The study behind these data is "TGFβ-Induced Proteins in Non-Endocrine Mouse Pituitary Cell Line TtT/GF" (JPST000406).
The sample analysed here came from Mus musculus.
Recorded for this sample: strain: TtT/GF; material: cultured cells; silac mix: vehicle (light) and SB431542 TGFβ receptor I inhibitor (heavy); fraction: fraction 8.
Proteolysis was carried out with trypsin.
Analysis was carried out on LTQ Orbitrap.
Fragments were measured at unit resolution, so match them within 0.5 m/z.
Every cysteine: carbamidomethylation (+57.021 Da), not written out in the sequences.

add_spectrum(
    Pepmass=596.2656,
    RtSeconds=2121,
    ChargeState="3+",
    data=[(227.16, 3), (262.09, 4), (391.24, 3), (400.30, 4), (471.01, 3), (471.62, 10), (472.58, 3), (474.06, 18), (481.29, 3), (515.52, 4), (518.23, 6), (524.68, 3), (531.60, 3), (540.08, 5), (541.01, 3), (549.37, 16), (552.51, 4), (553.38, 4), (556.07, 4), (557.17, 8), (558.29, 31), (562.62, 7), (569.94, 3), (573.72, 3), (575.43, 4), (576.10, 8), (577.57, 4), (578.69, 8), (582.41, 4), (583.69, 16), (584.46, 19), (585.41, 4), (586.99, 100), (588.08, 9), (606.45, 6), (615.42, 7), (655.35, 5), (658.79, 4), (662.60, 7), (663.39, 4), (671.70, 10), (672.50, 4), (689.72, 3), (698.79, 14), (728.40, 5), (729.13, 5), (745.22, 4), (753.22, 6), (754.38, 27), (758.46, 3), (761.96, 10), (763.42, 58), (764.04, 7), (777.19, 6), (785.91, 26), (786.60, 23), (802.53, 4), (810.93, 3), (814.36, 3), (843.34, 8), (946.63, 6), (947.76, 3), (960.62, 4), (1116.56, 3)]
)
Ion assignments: 471.62 [y4]; 558.29 [y5]; 671.70 [y6]; 960.62 [y9]; 763.42 [y13 2+]; 391.24 [b3]; 577.57 [b4]; 515.52 [b8 2+]; 1116.56 [b9]; 549.37 [y10 2+ or a4]; 472.58 [y4 iso1]
Likeliest peptide: TCEWIHDSSLSASCK(+6.02) (prob. 0.99)
Monoisotopic mass: 1785.7757 Da
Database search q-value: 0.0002
Protein match: Prosaposin (Psap, Q61207)
Taxon: Mus musculus
Residues whose order the peaks leave open: T1-C2, I5-H6, D7-S8, A12-K15